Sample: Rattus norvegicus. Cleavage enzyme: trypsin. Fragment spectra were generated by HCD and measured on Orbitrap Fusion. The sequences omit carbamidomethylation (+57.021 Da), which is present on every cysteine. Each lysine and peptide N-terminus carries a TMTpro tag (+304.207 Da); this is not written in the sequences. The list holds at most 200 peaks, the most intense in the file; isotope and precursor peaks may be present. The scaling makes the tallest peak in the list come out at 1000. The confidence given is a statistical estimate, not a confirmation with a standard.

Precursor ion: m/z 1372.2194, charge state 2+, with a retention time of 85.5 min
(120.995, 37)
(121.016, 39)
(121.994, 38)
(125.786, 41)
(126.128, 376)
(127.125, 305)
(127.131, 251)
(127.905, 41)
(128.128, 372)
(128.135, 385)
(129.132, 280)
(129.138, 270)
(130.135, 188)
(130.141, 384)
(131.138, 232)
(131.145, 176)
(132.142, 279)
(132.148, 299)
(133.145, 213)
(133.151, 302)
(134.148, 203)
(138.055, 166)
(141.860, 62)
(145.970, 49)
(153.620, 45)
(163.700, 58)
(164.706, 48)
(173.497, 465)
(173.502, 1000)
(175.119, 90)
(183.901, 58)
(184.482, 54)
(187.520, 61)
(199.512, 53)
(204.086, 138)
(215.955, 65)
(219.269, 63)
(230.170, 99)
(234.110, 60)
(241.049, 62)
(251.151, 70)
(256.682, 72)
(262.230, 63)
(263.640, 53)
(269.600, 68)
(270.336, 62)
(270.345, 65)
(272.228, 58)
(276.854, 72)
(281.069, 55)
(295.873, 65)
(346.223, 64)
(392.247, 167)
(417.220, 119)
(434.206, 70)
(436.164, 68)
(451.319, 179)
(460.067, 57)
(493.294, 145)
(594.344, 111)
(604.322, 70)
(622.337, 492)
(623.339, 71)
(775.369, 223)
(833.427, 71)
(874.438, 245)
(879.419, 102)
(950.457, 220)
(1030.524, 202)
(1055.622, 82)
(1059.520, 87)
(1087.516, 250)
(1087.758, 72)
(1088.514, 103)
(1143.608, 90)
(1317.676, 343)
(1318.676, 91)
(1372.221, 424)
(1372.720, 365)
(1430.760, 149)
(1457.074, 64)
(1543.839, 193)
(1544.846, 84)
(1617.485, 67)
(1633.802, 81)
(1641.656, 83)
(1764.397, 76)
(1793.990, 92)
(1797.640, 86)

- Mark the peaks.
  175.119 is y1 +R, 417.220 is y3 +QN, 775.369 is y7, 874.438 is y8 +V, 1030.524 is y10 +GV, 1143.608 is y11 +I, 1317.676 is y13 +SS, 1430.760 is y14 +I, 1543.839 is y15 +L, 1793.990 is y17 +HL, 392.247 is b1 +S, 493.294 is b2 +T, 622.337 is b3 +E, 879.419 is b5 +PC, 950.457 is b6 +A, 1087.516 is b7 +H, 604.322 is b3-18, 594.344 is a3, 1059.520 is a7, 1372.221 is prec(2+), 251.151 is internal HL, 126.128 is tag reporter, 127.125 is tag reporter, 127.131 is tag reporter, 128.128 is tag reporter, 128.135 is tag reporter, 129.132 is tag reporter, 129.138 is tag reporter, 130.135 is tag reporter, 130.141 is tag reporter, 131.138 is tag reporter, 131.145 is tag reporter, 132.142 is tag reporter, 132.148 is tag reporter, 133.145 is tag reporter, 133.151 is tag reporter, 134.148 is tag reporter, 623.339 is b3+i, 1088.514 is b7+i, 1318.676 is y13+i, 1372.720 is prec(2+)+i, 1544.846 is y15+i

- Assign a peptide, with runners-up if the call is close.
  STEPCAHLLISSIGVVGTAEQNR, probability 0.99

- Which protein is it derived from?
  D-dopachrome decarboxylase (Ddt, P80254), residues 53 to 75.